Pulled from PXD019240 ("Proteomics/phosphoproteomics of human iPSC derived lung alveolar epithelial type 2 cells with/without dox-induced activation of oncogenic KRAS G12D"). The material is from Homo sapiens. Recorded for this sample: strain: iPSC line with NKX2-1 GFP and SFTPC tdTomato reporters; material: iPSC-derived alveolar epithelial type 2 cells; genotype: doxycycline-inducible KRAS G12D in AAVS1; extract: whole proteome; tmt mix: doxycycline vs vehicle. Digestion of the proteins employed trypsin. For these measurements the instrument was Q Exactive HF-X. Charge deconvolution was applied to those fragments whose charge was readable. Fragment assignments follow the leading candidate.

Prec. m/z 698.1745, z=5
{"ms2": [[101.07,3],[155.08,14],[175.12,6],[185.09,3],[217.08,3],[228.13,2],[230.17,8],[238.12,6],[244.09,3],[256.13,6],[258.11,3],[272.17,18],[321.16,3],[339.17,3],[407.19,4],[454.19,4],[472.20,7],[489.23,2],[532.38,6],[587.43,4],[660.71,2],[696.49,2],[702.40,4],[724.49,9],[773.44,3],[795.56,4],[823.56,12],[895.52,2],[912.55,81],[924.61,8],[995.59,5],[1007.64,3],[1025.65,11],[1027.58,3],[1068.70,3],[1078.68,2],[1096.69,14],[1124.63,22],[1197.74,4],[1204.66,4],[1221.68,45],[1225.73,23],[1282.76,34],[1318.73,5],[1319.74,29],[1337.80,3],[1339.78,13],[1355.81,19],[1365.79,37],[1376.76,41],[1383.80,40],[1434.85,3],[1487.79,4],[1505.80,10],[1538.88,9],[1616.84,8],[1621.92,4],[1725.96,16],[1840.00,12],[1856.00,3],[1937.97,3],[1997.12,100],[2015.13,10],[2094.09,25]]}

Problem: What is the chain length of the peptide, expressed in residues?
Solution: 27 amino acid residues.

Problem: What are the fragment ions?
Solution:
101.07 → immonium Q
155.08 → internal PG
175.12 → y1
217.08 → internal TD
230.17 → cleaved tag
238.12 → internal GTP-H2O
244.09 → internal DQ
256.13 → internal GTP
258.11 → internal QE
407.19 → internal PPPD
472.20 → internal PGTTD
532.38 → y2
587.43 → b1
696.49 → a2
724.49 → b2
795.56 → a3
823.56 → b3
895.52 → y6-NH3
912.55 → y6
924.61 → b4
1007.64 → b5-H2O
1025.65 → b5
1027.58 → y7
1068.70 → a6
1078.68 → b6-H2O
1096.69 → b6
1124.63 → y8
1197.74 → a7
1204.66 → y9-NH3
1221.68 → y9
1225.73 → b7
1282.76 → b8
1318.73 → y10
1355.81 → a9
1365.79 → b9-H2O
1383.80 → b9
2094.09 → b16-H2O

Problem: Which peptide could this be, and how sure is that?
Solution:
  (tmt)-K(tmt)HVTTAEGTPGTTDQEGPPPDGPPEK(tmt)R (secure, 99%)

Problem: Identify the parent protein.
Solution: AT-rich interactive domain-containing protein 1A (ARID1A, O14497), residues 1880 to 1906.